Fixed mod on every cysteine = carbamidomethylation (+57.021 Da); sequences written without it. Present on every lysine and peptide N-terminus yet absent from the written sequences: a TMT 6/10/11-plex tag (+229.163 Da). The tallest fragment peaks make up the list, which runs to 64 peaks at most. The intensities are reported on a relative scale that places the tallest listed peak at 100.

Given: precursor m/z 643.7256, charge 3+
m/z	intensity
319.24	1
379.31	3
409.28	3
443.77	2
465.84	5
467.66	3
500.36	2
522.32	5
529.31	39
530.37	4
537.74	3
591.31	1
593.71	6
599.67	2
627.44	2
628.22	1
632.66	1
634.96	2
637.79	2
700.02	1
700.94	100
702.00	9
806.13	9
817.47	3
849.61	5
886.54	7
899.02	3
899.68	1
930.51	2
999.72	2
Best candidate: M(ox)LAAQGLIKPISVN
Assignment confidence: almost certain
Modifications: oxidation on M1 | Chemical formula: C81[13C]8H155N19[15N]2O23S | Calculated monoisotopic mass: 1928.1534 Da | Matched intensity: 85% | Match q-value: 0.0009 | Species: Paratrimastix pyriformis | Neutral mass: 1928.155 Da | Specificity: one end was not made by the enzyme | Order not shown by the fragments: M1-G6, P10-I11
Ions assigned: 409.28 = b6++ | 443.77 = y6++ | 465.84 = b7++ | 500.36 = y7++ | 522.32 = b8++ | 529.31 = y5 | 530.37 = y5 isotope | 637.79 = precursor-H2O+++ | 700.94 = b9++ | 806.13 = b11++ | 817.47 = b6 | 849.61 = b12++ | 886.54 = y6 | 899.02 = b13++ | 930.51 = b7 | 999.72 = y7

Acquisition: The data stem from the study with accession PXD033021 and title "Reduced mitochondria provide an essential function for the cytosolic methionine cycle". The sample was taken from Paratrimastix pyriformis. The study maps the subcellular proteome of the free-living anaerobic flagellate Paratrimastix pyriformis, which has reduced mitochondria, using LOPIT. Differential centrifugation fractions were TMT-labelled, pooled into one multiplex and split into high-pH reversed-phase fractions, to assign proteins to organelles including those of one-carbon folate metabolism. Sample details: material: cells; tmt channels: differential centrifugation subcellular fractions (LOPIT). The protein sample was treated with trypsin for digestion. Setup: Orbitrap Fusion, CID. Fragment tolerance: 0.5 m/z.